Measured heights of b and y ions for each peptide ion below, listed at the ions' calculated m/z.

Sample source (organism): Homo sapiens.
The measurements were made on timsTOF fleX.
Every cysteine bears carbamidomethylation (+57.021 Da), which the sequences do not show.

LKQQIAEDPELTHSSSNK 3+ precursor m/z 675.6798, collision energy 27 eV
242.186 0.25 b2
370.245 0.06 b3
498.303 0.19 b4
550.273 1.00 y10²⁺
611.388 0.46 b5
659.311 0.42 y6
672.307 0.60 y12²⁺
707.826 0.42 y13²⁺
828.397 0.24 y15²⁺
1002.485 0.20 y9

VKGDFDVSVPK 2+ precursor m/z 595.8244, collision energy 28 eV
244.166 0.29 y2
400.219 0.62 b4
529.334 0.73 y5
547.287 0.35 b5
662.314 0.22 b6
761.383 0.39 b7
791.430 0.38 y7
848.415 0.31 b8
906.457 0.26 y8
947.483 0.39 b9
963.478 1.00 y9
1091.573 0.12 y10

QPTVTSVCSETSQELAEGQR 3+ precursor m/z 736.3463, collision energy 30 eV
327.166 0.07 b3
360.199 0.50 y3
426.235 0.64 b4
465.736 0.72 y8²⁺
489.242 0.69 y4
509.252 0.47 y9²⁺
527.282 0.31 b5
560.279 1.00 y5
614.314 0.72 b6
624.297 0.67 y11²⁺
667.813 0.83 y12²⁺
673.363 0.84 y6
713.383 0.33 b7
747.828 0.51 y13²⁺
802.405 0.70 y7
840.878 0.34 y15²⁺
873.413 0.41 b8
930.464 0.31 y8
960.445 0.23 b9
1017.496 0.50 y9
1089.488 0.19 b10
1118.544 0.09 y10
1190.536 0.26 b11
1277.568 0.47 b12
1334.618 0.18 y12
1534.669 0.15 b14

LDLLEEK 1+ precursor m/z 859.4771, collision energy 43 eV
229.118 0.66 b2
342.202 0.76 b3
405.198 1.00 y3
455.286 0.76 b4
518.282 0.31 y4
584.329 0.68 b5
746.393 0.24 y6

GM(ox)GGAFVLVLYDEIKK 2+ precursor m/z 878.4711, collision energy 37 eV
517.334 0.50 y4
537.213 1.00 b6
632.361 0.80 y5
636.281 0.46 b7
749.365 0.58 b8
795.425 0.47 y6
848.433 0.12 b9
908.509 0.80 y7
961.518 0.20 b10
1007.577 0.61 y8
1120.661 0.73 y9
1219.730 0.50 y10
1239.608 0.24 b12
1366.798 0.51 y11

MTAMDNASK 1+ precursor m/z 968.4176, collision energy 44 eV
419.225 0.80 y4
435.173 1.00 b4
534.252 0.66 y5
550.200 0.96 b5
664.243 0.51 b6
665.292 0.87 y6
735.280 0.51 b7
736.329 0.87 y7
822.312 0.12 b8
837.377 0.59 y8

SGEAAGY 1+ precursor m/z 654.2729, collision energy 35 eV
239.103 0.69 y2
274.103 0.79 b3
310.140 0.33 y3
345.140 0.87 b4
381.177 0.72 y4
416.178 1.00 b5
473.199 0.80 b6
567.241 0.86 y6

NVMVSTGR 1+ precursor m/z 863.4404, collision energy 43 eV
333.188 0.90 y3
345.159 0.74 b3
531.260 0.92 b5
650.329 0.41 y6
749.397 1.00 y7